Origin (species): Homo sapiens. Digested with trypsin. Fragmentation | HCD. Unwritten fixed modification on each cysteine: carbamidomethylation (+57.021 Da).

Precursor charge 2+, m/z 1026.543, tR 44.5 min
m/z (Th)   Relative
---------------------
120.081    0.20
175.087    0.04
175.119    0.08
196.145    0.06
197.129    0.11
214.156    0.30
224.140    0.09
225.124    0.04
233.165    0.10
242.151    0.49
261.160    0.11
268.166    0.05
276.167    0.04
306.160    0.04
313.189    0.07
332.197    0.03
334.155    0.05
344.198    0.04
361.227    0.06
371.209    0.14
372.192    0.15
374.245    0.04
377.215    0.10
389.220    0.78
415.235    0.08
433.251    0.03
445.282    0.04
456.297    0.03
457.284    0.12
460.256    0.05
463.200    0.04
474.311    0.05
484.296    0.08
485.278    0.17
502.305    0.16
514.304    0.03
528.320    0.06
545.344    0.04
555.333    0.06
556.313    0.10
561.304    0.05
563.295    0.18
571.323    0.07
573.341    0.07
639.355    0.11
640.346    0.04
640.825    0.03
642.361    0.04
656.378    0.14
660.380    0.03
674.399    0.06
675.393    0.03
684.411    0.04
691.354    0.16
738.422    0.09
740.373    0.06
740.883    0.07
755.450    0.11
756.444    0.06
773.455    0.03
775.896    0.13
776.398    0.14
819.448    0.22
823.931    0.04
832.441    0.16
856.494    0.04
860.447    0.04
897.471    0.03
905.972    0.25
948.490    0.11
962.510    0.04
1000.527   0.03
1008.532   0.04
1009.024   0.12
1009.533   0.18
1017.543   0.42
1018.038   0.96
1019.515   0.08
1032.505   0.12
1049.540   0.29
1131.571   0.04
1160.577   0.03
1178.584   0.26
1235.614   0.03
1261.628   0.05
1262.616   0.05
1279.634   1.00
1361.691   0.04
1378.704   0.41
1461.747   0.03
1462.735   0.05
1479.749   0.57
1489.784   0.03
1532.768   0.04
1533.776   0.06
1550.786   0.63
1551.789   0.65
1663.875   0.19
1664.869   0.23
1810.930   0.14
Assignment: QLFIATVTETEKQWTTR, probability 0.99
PTMs: none | Molecular formula: C92H146N24O29 | Calculated mass: 2051.0688 Da | Matched intensity: 83% | Cleavages seen: 16 of 16 | Protein's organism: Homo sapiens | Precursor neutral mass: 2051.071 Da
Interpreted peaks:
m/z 175.119: y1
m/z 276.167: y2
m/z 377.215: y3
m/z 563.295: y4
m/z 691.354: y5
m/z 819.448: y6
m/z 948.490: y7
m/z 1049.540: y8
m/z 1178.584: y9
m/z 1279.634: y10
m/z 1378.704: y11
m/z 1479.749: y12
m/z 740.373: y12++
m/z 1550.786: y13
m/z 775.896: y13++
m/z 1663.875: y14
m/z 832.441: y14++
m/z 1810.930: y15
m/z 905.972: y15++
m/z 962.510: y16++
m/z 242.151: b2
m/z 389.220: b3
m/z 502.305: b4
m/z 573.341: b5
m/z 773.455: b7
m/z 1489.784: b13
m/z 1032.505: y8-NH3
m/z 1160.577: y9-H2O
m/z 1261.628: y10-H2O
m/z 1461.747: y12-H2O
m/z 1532.768: y13-H2O
m/z 823.931: y14-NH3++
m/z 224.140: b2-H2O
m/z 225.124: b2-NH3
m/z 371.209: b3-H2O
m/z 372.192: b3-NH3
m/z 484.296: b4-H2O
m/z 485.278: b4-NH3
m/z 555.333: b5-H2O
m/z 556.313: b5-NH3
m/z 656.378: b6-H2O
m/z 755.450: b7-H2O
m/z 856.494: b8-H2O
m/z 214.156: a2
m/z 361.227: a3
m/z 474.311: a4
m/z 545.344: a5
m/z 1017.543: precursor-H2O++
m/z 1018.038: precursor-NH3++
m/z 233.165: int LF-CO
m/z 261.160: int LF
m/z 332.197: int FIA
m/z 374.245: int LFI
m/z 445.282: int LFIA
m/z 120.081: imm F
m/z 776.398: y13++ M+1
m/z 1533.776: y13-H2O M+1
m/z 1551.789: y13 M+1
m/z 1664.869: y14 M+1